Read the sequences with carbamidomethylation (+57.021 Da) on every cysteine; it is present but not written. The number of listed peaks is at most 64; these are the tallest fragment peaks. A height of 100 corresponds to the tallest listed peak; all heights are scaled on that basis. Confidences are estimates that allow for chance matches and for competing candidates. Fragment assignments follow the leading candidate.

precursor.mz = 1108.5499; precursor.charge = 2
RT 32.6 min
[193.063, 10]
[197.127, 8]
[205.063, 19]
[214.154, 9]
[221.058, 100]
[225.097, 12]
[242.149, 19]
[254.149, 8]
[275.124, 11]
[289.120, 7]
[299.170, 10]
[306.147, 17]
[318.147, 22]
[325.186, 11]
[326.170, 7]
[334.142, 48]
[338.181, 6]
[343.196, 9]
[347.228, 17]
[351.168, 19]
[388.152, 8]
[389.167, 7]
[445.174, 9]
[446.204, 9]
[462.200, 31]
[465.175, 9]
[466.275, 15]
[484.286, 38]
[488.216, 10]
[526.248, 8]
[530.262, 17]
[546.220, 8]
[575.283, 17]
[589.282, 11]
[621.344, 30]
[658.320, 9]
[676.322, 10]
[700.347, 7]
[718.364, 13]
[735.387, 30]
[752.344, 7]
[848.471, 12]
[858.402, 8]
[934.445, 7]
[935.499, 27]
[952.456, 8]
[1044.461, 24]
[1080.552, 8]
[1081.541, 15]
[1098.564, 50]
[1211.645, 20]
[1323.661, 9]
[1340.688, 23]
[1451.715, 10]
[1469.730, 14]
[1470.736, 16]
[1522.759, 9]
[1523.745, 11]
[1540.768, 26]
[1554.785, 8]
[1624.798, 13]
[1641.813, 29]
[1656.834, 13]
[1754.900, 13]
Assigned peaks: 193.063 a2, 214.154 internal LQ-CO, 221.058 b2, 225.097 internal HS, 242.149 internal LQ, 275.124 internal HH, 299.170 internal GLQ, 306.147 a3, 325.186 internal QLT-H2O, 334.142 b3, 338.181 internal HSL, 343.196 internal QLT, 347.228 y3, 389.167 internal NHH, 445.174 b4-NH3, 462.200 b4, 466.275 y4-H2O, 484.286 y4, 575.283 b5, 621.344 y5, 658.320 b6-H2O, 718.364 y6-NH3, 735.387 y6, 848.471 y7, 858.402 b8-H2O, 935.499 y8, 1080.552 y9-H2O, 1081.541 y9-NH3, 1098.564 y9, 1211.645 y10, 1323.661 y11-NH3, 1340.688 y11, 1451.715 y12-H2O, 1469.730 y12, 1470.736 y12 iso1, 1522.759 y13-H2O, 1523.745 y13-NH3, 1540.768 y13, 1624.798 y14-NH3, 1641.813 y14, 1754.900 y15
Peptide matches:
- M[+31.9898]GLQLTAEEIYSINHHSLK - 90%
Calculated monoisotopic mass: 2215.0943 Da | Explained intensity: 76% | Backbone bonds with an ion: 15 of 18 | From protein: Dipeptidyl-peptidase (Fjoh_0416, A5FMW8) | Residues: 40-58 | Order not fixed by the main ion series: M1-G2, S17-K19

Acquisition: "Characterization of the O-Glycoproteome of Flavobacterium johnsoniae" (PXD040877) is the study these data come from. In terms of species, the sample is from Flavobacterium johnsoniae UW101. Recorded for this sample: strain: UW101; material: soluble fraction; extract: SDS-PAGE gel bands, trypsin digest. Digestion of the proteins employed trypsin. Acquisition was done on Orbitrap Fusion Lumos.